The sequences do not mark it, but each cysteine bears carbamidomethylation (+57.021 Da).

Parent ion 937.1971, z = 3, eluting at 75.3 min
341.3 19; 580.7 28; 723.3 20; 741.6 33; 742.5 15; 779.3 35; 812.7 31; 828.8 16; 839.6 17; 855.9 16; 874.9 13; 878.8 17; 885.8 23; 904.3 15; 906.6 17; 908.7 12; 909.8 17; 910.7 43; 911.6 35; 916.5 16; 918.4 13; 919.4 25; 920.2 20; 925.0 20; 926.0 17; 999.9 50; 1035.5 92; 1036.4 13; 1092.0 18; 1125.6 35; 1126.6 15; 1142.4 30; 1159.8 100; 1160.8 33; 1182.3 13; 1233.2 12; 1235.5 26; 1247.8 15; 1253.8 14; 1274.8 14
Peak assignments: 341.3 is y3 +PPK, 878.8 is y8, 1159.8 is y11 +PIA, 580.7 is y11²⁺, 1274.8 is y12 +D, 779.3 is y16²⁺, 828.8 is y17²⁺ +V, 885.8 is y18²⁺ +N, 999.9 is y20²⁺ +VE, 1035.5 is y21²⁺ +A, 1092.0 is y22²⁺ +L, 1142.4 is y23²⁺ +T, 741.6 is b7, 812.7 is b8 +A, 1253.8 is b12, 874.9 is b18²⁺, 1235.5 is b25²⁺, 742.5 is b7 isotope, 1160.8 is y11 isotope
Proposed sequence: TSQPITLAVENVGGPADPIAPTIIIPPK (prob. 0.90)
PTMs: none; Precursor mass error: +2.1 ppm; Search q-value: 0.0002; Protein match: Protein sidekick-2 (Sdk2, Q6V4S5); Species: Mus musculus

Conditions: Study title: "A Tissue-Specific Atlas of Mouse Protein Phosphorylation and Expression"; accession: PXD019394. Species: Mus musculus. The sample: run type: fraction series; material: brain; extract: whole proteome, in-gel tryptic digest; fraction: 2. The protease used was trypsin. The mass spectrometer used was LTQ Orbitrap, with CID as the fragmentation method. Fragment m/z values are accurate only to about 0.5.